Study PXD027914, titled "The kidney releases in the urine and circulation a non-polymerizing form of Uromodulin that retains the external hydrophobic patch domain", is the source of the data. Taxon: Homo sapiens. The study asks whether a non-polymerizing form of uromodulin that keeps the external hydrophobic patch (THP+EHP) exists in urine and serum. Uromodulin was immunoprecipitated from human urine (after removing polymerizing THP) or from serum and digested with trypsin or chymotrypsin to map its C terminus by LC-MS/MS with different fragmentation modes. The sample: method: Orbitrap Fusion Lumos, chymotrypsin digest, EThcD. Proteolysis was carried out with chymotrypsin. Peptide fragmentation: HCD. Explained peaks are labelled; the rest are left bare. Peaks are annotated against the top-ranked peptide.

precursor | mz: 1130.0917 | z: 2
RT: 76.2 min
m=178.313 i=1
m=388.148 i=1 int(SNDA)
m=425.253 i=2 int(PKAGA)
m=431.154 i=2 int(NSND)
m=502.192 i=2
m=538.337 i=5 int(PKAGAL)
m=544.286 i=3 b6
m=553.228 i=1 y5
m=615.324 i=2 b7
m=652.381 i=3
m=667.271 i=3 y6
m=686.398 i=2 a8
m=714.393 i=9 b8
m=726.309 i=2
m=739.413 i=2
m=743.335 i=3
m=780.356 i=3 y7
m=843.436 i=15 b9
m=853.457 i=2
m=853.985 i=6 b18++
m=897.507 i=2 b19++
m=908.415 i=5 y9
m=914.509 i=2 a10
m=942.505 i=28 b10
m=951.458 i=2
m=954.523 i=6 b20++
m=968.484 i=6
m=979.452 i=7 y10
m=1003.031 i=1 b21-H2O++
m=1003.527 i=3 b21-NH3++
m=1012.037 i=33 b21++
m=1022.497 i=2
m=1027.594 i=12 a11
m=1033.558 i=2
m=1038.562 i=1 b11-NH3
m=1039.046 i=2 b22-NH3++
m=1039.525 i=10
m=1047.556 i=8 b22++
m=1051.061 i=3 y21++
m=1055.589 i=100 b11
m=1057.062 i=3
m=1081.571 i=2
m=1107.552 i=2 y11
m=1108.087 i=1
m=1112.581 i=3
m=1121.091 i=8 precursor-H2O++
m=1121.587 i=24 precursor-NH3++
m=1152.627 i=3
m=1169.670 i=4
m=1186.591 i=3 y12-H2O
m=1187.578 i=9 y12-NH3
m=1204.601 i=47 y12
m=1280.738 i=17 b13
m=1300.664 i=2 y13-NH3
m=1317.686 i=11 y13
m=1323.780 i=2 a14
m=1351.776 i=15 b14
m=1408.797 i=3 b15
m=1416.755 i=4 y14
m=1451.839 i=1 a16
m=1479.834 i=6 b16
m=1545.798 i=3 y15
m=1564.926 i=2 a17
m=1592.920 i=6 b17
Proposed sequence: SAGATRAVEVLPKAGALNSNDAF
Match confidence: 99%
Could also be: none close
PTMs: none; Chemical formula: C97H159N29O33; Monoisotopic mass: 2258.1655 Da; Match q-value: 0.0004; Neutral mass: 2258.169 Da; Specificity: one end was not made by the enzyme; Residues the ladder does not order: S1-A2, G3-R6